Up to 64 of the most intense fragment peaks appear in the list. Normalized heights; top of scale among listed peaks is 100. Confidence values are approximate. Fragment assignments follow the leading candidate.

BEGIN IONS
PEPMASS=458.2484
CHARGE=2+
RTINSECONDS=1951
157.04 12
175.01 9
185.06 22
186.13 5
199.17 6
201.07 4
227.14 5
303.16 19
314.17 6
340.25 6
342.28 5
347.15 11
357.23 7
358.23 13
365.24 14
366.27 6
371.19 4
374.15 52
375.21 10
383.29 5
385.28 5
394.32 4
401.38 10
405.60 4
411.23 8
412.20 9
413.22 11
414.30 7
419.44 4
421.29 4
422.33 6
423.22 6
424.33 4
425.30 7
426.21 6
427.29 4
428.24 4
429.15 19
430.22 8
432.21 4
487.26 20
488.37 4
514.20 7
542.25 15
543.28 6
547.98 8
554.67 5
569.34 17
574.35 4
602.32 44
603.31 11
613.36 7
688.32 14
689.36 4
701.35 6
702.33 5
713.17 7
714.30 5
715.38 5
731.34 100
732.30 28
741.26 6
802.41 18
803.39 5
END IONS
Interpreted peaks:
ion	m/z
y1	175.01
y2	303.16
y3	374.15
y4	487.26
y5	602.32
y6	731.34
y7	802.41
b2	185.06
b3	314.17
b4	429.15
b5	542.25
b6	613.36
b7	741.26
b4-H2O	411.23
y1-H2O or a2	157.04
y3 isotope	375.21
y4 isotope	488.37
b5 isotope	543.28
y5 isotope	603.31
y6 isotope	732.30
y7 isotope	803.39
Proposed peptide: LAEDLAQR
Confidence: high
Runners-up: none
Molecular formula: C38H66N12O14 | Calculated mass: 914.4821 Da

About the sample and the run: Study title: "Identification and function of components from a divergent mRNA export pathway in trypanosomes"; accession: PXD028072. The specimen is from Trypanosoma cruzi Dm28c. Conditions of this sample: strain: Dm28c; genotype: wild type. The protein sample was treated with trypsin for digestion. Source instrument: LTQ Orbitrap XL ETD. Expect fragment mass errors of up to 0.5 m/z.